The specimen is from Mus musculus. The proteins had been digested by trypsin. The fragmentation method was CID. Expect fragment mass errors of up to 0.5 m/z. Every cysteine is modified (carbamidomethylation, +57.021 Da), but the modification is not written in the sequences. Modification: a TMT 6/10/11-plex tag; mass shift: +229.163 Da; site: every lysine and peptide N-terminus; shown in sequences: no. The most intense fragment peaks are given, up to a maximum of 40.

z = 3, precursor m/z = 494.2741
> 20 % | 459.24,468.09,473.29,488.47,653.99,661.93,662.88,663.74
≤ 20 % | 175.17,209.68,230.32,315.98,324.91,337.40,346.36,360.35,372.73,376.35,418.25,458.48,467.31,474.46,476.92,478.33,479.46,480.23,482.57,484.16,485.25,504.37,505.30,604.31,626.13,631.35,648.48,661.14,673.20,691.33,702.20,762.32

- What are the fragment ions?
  {"175.17": "y1 +R", "418.25": "y3 +SR", "209.68": "y3^2", "648.48": "y5 +TE", "324.91": "y5^2", "360.35": "y6^2 +A", "505.30": "b2 +FQ", "604.31": "b3 +V", "691.33": "b4 +S", "346.36": "b4^2", "762.32": "b5 +A", "468.09": "b7^2 +AT", "653.99": "b10^2 +ESR", "372.73": "b5-18^2", "488.47": "precursor-18^3"}

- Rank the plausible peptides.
  FQVSAATESRR
Estimated probability: 0.99

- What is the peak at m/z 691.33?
  The peak at m/z 691.33 is b4: the first 4 residues (FQVS), charge 1+.

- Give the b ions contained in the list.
  b2, b3, b4, b5, b7 and b10.